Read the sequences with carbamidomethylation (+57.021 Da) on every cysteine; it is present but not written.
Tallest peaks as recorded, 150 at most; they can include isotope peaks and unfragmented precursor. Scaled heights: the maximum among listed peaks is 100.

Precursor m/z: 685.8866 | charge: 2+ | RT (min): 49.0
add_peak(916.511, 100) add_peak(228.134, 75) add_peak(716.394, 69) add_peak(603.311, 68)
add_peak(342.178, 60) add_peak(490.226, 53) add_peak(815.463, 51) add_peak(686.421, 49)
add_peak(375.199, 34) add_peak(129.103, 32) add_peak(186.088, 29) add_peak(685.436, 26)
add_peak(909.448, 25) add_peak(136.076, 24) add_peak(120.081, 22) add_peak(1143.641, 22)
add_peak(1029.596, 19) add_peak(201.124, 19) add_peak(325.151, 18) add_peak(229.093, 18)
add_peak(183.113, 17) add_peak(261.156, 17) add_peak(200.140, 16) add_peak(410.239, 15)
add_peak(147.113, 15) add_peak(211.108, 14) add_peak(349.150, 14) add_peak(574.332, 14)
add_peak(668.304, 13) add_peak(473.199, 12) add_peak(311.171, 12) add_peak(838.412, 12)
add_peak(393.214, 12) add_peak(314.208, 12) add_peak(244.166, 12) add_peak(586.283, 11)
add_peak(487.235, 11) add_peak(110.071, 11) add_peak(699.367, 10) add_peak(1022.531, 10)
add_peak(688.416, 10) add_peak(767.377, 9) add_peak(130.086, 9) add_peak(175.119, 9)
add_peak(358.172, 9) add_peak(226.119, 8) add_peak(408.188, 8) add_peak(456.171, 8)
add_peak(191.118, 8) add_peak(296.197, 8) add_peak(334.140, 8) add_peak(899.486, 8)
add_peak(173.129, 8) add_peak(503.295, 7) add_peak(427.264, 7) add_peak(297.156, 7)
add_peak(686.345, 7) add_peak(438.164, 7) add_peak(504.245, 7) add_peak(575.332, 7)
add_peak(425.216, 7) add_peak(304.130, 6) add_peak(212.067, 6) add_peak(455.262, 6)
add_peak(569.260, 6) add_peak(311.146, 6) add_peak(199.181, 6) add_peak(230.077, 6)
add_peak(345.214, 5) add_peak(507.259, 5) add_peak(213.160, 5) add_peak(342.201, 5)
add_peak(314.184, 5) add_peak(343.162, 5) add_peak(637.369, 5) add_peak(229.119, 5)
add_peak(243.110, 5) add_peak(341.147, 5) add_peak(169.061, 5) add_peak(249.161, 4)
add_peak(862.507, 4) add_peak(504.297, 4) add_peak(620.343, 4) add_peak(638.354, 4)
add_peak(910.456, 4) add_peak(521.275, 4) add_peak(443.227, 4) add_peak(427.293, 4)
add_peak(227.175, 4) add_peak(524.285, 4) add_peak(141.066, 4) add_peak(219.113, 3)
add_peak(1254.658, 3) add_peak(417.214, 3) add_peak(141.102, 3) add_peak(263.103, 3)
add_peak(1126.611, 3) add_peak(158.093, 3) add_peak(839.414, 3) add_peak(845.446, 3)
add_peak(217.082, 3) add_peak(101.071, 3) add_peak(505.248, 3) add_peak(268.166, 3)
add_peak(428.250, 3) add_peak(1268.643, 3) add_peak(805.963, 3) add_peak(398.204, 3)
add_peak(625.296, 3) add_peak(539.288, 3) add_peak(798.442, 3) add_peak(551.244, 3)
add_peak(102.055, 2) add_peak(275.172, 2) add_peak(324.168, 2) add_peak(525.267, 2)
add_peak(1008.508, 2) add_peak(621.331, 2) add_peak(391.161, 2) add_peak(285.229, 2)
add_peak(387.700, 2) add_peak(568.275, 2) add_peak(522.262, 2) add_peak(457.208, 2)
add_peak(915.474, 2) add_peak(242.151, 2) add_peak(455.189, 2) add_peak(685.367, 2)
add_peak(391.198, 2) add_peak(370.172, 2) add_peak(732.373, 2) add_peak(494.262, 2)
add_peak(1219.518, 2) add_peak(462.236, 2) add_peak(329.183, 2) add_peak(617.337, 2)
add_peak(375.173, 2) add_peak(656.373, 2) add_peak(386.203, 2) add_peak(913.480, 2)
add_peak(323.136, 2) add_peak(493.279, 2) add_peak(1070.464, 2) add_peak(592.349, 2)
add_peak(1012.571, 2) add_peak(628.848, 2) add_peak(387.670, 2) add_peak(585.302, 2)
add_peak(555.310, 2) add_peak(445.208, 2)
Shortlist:
#1 LNNLTVIIDNNK: 99%
Mods: none
Monoisotopic mass: 1369.7565 Da
Error: +1.5 ppm
Intensity explained: 60%
Cleavages seen: 10 of 11
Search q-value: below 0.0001
Precursor neutral mass: 1369.759 Da
Residues the ladder does not order: L1-N2
Interpreted peaks: 147.11 y1 +K, 261.16 y2 +N, 375.20 y3 +N, 490.23 y4 +D, 603.31 y5 +I, 716.39 y6 +I, 815.46 y7 +V, 916.51 y8 +T, 1029.60 y9 +L, 1143.64 y10 +N, 228.13 b2 +LN, 342.18 b3 +N, 455.26 b4 +L, 129.10 y1-H2O, 130.09 y1-NH3, 358.17 y3-NH3, 473.20 y4-NH3, 585.30 y5-H2O, 586.28 y5-NH3, 699.37 y6-NH3, 798.44 y7-NH3, 899.49 y8-NH3, 1012.57 y9-NH3, 1126.61 y10-NH3, 620.34 y11-H2O 2+, 211.11 b2-NH3, 324.17 b3-H2O, 325.15 b3-NH3, 539.29 b5-NH3, 637.37 b6-H2O, 638.35 b6-NH3, 200.14 a2, 314.18 a3, 427.26 a4, 173.13 internal-TV-CO, 183.11 internal-TV-H2O, 199.18 internal-II-CO, 201.12 internal-TV, 213.16 internal-VI, 227.18 internal-II, 229.09 internal-NN, 229.12 internal-ID, 230.08 internal-DN, 296.20 internal-LTV-H2O, 311.17 internal-NLT-H2O, 314.21 internal-LTV, 329.18 internal-NLT, 342.20 internal-IID, 343.16 internal-IDN, 427.29 internal-LTVI, 428.25 internal-NLTV, 443.23 internal-NNLT, 457.21 internal-IDNN

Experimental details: The sample: organism: Treponema phagedenis; material: cell pellet. The protease here was trypsin. Spectra were acquired on Q Exactive.